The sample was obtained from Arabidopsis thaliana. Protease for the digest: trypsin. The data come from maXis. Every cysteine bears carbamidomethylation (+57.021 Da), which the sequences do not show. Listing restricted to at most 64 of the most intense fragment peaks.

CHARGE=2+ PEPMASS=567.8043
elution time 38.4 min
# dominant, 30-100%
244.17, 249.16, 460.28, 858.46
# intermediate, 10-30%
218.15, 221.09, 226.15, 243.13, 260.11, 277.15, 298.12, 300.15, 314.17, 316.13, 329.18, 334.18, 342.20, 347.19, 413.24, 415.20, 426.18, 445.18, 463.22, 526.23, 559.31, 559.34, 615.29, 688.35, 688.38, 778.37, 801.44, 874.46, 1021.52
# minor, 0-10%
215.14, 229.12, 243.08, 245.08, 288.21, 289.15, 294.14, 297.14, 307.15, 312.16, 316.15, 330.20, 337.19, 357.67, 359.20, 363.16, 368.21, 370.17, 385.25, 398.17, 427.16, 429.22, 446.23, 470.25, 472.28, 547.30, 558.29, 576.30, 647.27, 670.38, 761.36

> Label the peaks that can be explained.
244.17 is y2 +PK; 359.20 is y3 +D; 446.23 is y4 +S; 559.31 is y5 +L; 688.35 is y6 +E; 801.44 is y7 +L; 858.46 is y8 +G; 1021.52 is y9 +Y; 277.15 is b2 +IY; 334.18 is b3 +G; 576.30 is b5 +LE; 226.15 is y2-H2O; 558.29 is b5-H2O; 249.16 is a2; 300.15 is int(GLE); 316.15 is int(LSD); 413.24 is int(GLEL); 463.22 is int(YGLE)

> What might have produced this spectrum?
- IYGLELSDPK	near certain
Further peaks fit a co-eluting peptide: MQWEVLEAK (2+), giving 218.15 is y2; 260.11 is b2; 347.19 is y3; 460.28 is y4; 559.34 is y5; 688.38 is y6; 874.46 is y7